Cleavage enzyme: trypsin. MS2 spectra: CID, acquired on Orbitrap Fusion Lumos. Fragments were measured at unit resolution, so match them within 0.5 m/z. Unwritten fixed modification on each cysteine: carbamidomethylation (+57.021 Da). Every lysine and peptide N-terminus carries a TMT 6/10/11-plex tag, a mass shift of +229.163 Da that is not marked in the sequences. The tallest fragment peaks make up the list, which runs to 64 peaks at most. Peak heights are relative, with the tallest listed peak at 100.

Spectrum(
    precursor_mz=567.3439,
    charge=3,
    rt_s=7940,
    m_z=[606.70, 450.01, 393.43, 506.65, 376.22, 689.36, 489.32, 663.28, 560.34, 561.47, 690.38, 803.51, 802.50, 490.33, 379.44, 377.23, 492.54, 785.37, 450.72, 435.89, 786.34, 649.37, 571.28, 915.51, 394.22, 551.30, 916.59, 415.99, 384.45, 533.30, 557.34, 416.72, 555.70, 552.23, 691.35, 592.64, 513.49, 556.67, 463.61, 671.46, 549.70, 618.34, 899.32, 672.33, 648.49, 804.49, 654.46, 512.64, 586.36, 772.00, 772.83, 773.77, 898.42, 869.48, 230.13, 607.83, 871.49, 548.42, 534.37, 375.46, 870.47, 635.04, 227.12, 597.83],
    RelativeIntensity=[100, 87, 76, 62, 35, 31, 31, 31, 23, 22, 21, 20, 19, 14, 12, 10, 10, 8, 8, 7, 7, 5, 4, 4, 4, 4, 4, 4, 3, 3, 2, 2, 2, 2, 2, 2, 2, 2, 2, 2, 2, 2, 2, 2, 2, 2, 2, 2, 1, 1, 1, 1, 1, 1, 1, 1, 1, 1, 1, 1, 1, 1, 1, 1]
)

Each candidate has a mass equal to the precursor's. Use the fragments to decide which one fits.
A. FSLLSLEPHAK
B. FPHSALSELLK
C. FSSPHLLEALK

Answer: C

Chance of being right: 99%
Assignments: 606.70: b9++, 450.01: b6++, 393.43: b5++, 506.65: b7++, 376.22: y1, 689.36: y4, 489.32: y2, 663.28: b10++, 560.34: y3, 802.50: y5, 490.33: y2 isotope, 785.37: b5, 571.28: b8++, 915.51: y6, 551.30: b3, 533.30: b3-H2O, 534.37: b3-H2O isotope